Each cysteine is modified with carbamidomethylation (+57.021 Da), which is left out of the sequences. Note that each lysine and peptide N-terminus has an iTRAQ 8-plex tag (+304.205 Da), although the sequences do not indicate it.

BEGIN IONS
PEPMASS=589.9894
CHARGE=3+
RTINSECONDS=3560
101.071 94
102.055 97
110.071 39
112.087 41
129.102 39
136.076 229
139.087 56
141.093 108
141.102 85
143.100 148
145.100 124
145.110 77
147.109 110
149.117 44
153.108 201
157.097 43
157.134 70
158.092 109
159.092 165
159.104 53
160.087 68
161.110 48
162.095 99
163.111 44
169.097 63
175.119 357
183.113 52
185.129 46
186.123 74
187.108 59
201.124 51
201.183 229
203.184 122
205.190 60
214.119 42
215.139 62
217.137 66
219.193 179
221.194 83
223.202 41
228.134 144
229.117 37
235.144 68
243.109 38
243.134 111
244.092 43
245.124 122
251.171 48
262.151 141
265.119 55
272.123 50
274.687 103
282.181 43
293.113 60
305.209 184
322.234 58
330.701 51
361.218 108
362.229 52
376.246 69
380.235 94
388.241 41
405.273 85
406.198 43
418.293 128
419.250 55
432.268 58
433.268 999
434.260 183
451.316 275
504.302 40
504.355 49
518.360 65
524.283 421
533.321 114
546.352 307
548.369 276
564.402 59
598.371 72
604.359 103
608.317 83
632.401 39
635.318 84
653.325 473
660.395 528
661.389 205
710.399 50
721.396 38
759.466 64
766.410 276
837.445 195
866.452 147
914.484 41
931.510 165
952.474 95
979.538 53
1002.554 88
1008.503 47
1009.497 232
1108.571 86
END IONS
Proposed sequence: QINVGN[+0.9840]ALEYVSR
How sure: 99%
PTMs: deamidation on N6
Calculated monoisotopic mass: 1766.9470 Da
From protein: Collagen alpha-3(VI) chain (COL6A3, P12111)
Position in protein: 1309-1321
Protein's organism: Homo sapiens
Marked peaks:
  101.071 Imm-Q
  102.055 Imm-E
  112.087 Imm-R-NH3
  129.102 int. VG-CO
  136.076 Imm-Y
  157.097 int. VG
  157.134 int. AL-CO
  158.092 y1-NH3
  169.097 int. VS-H2O
  175.119 y1
  185.129 int. AL
  186.123 int. NV-CO
  187.108 int. VS
  214.119 int. NV
  215.139 int. LE-CO
  228.134 int. IN
  243.134 int. LE
  244.092 int. GN[+0.9840]A
  245.124 y2-NH3
  262.151 y2
  265.119 int. EY-CO
  272.123 int. VGN[+0.9840]
  293.113 int. EY
  361.218 y3
  405.273 a1
  406.198 int. LEY
  433.268 b1
  518.360 a2
  524.283 y4
  546.352 b2
  632.401 a3
  635.318 y5-H2O
  653.325 y5
  660.395 b3
  759.466 b4
  766.410 y6
  837.445 y7
  914.484 b6-NH3
  931.510 b6
  952.474 y8
  1002.554 b7
  1009.497 y9
  1108.571 y10

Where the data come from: The sample was sourced from Homo sapiens. Sample details: material: uterosacral ligament connective tissue. The proteins had been digested by trypsin. Instrument for these spectra: Q Exactive.